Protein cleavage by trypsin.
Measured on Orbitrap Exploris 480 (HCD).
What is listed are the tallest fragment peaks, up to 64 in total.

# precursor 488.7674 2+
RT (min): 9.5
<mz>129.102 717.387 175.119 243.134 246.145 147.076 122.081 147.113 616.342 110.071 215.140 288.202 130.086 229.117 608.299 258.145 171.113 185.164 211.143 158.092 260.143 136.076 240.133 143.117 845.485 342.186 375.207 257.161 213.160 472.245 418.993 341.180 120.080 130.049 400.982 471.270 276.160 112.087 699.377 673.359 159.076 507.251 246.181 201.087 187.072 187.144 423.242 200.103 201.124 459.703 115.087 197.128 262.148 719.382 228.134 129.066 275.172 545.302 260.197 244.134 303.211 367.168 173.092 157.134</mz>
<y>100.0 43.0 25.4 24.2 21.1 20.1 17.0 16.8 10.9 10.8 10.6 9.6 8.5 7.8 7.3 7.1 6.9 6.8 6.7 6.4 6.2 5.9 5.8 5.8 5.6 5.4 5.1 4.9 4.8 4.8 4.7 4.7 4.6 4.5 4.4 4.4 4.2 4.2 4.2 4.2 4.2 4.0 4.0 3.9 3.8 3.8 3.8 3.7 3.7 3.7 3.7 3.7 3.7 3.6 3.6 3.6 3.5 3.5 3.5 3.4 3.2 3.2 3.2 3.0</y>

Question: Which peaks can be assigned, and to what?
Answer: imm. R-NH3 112.087, y1-NH3 158.092, y1 175.119, b2 260.143, y2 288.202, y7²⁺ 423.242, y4 545.302, y5 616.342, y6-H2O 699.377, y6 717.387, y7 845.485

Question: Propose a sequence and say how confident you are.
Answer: MKTAQELR
Confidence in the match: 0.99

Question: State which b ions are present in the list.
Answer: b2.

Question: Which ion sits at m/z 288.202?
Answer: What appears at m/z 288.202 is y2, namely the last 2 residues (LR), charge 1+.

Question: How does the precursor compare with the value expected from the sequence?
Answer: Theoretical m/z = 488.7659, thus error = +3.2 ppm.